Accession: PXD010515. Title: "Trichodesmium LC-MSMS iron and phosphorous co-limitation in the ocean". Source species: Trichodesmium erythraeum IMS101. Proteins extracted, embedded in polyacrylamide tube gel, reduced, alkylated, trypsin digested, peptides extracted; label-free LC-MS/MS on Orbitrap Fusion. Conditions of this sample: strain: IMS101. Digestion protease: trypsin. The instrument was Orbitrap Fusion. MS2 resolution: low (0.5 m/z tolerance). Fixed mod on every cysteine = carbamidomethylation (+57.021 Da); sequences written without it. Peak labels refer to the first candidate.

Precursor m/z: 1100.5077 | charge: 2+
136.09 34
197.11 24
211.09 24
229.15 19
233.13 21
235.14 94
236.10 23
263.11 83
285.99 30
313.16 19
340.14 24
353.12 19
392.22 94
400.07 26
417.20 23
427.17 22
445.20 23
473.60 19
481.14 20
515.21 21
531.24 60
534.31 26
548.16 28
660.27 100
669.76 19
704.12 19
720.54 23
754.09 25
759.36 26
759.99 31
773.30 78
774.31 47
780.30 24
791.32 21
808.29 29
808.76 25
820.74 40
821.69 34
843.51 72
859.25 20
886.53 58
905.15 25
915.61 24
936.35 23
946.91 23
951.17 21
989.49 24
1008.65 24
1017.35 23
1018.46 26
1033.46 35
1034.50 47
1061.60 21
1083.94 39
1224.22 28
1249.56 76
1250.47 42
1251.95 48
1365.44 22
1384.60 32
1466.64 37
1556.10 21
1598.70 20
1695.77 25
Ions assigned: 660.27 = y5, 392.22 = b3, 235.14 = a2, 263.11 = b2, 773.30 = y6, 1249.56 = y10, 531.24 = y4, 886.53 = y7, 774.31 = y6 M+1, 1250.47 = y10 M+1, 1033.46 = y8, 808.29 = a7, 400.07 = y3-NH3, 905.15 = y15^2, 1695.77 = y14, 417.20 = y3, 791.32 = y13^2
Matches:
* YVEIDDTDSEFLLENNQR [99%]
PTMs: none; Calculated monoisotopic mass: 2198.9968 Da; Error: +1.9 ppm; Share of listed intensity explained: 42%; Bond coverage: 11 of 17; Protein match: Cell division topological specificity factor (minE, Q10Z39); Location: 55-72; Protein's organism: Trichodesmium erythraeum; Observed mass: 2199.001 Da